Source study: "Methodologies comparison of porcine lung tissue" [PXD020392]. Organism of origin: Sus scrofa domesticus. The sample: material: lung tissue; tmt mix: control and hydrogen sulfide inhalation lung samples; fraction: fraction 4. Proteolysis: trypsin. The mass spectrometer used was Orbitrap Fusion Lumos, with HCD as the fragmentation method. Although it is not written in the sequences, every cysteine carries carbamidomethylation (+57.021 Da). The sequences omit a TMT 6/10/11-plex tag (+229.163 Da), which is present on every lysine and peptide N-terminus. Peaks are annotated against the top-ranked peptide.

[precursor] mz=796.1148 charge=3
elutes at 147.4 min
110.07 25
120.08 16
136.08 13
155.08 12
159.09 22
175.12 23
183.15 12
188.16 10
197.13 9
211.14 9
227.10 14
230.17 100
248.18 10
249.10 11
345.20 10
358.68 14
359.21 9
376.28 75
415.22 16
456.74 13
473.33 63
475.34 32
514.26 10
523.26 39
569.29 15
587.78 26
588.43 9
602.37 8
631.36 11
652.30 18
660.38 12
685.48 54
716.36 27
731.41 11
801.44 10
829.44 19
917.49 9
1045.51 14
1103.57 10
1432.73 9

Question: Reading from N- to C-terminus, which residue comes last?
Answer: Lysine [K].

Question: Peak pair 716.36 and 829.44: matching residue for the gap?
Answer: Gap: 113.08 | Match: leucine or isoleucine (L/I) | Residue mass: 113.08

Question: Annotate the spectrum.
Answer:
| m/z | ion |
|---|---|
| 110.07 | Imm-H |
| 120.08 | Imm-F |
| 183.15 | internal LP-28 |
| 211.14 | internal LP |
| 230.17 | whole tag |
| 345.20 | b1 |
| 358.68 | b4^2 |
| 376.28 | y1 |
| 415.22 | b5^2 |
| 456.74 | b6-18^2 |
| 475.34 | y2 |
| 514.26 | b7-18^2 |
| 523.26 | b7^2 |
| 569.29 | b3 |
| 587.78 | b8^2 |
| 588.43 | y3 |
| 652.30 | b9^2 |
| 685.48 | y4 |
| 716.36 | b4 |
| 801.44 | a5 |
| 829.44 | b5 |
| 1045.51 | b7 |

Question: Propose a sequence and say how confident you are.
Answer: DHSFLTDEELTALPIVK (near certain, 99%)